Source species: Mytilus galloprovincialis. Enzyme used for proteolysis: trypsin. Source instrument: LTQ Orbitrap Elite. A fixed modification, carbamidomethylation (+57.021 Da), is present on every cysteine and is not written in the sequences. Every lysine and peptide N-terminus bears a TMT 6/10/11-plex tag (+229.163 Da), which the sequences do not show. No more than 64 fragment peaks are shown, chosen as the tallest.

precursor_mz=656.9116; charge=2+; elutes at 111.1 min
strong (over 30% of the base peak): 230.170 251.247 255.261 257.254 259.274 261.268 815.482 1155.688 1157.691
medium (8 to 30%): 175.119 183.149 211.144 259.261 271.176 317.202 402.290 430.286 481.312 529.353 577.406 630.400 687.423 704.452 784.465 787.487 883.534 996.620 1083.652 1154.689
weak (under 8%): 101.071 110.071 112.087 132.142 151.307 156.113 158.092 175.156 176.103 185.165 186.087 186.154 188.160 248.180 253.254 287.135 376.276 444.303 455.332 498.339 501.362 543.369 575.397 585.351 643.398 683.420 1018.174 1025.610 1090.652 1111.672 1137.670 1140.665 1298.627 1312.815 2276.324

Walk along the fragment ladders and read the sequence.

The precursor is at m/z 656.9116, its charge is 2+, and its neutral mass is 1311.809 Da.

y series, C-terminal residue first, counted from water plus a proton (19.018):
y1 175.119: +156.101 = R
y ion 498.339: +323.220 = an open gap
y ion 683.420: +185.081 = a mass that would fit A + N, or G + Q
y ion 784.465: +101.045 = T
y ion 883.534: +99.069 = V
y ion 996.620: +113.086 = L/I
Whole peptide (MH+) minus the last y ion: 316.20 = S with the terminal +229.16

b series, reading in from the N-terminus, initial value a proton (1.007):
b1 317.202: +316.195 = S with the terminal +229.16
b2 430.286: +113.084 = L/I
b3 529.353: +99.067 = V
b4 630.400: +101.047 = T
b5 687.423: +57.023 = G
b6 815.482: +128.059 = Q
b8 1025.610: +210.128 = a mass that would fit L/I + P
(MH+ - H2O) less the final b ion: 269.20 = a mass that would fit L/I + R

Given the precursor mass, the b ion at 1025.610 and the y ion at 175.119 break bonds that are 113.09 apart: L/I

Sequence with mass gaps: SLVTGQ{210.128}LR. Mass does not tell L from I, so L stands for either.

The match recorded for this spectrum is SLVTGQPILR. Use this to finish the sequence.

210.128: PI, 210.137 by calculation
Calculated mass 1311.808 Da; observed 1311.809 Da.

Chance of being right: 0.99
Peaks accounted for: whole tag = 230.170, b6 = 815.482, b3 = 529.353, y1 = 175.119, y9 = 996.620, y7 = 784.465, y8 = 883.534, b2 = 430.286, b5 = 687.423, y4-NH3 = 481.312, b1 = 317.202, a6 = 787.487, b4 = 630.400, y2-NH3 = 271.176, a2 = 402.290, precursor = 1312.815, y4 = 498.339, y1-NH3 = 158.092, y6 = 683.420, b8 = 1025.610, int. TGQ = 287.135, Imm-Q = 101.071, a3 = 501.362, Imm-R-NH3 = 112.087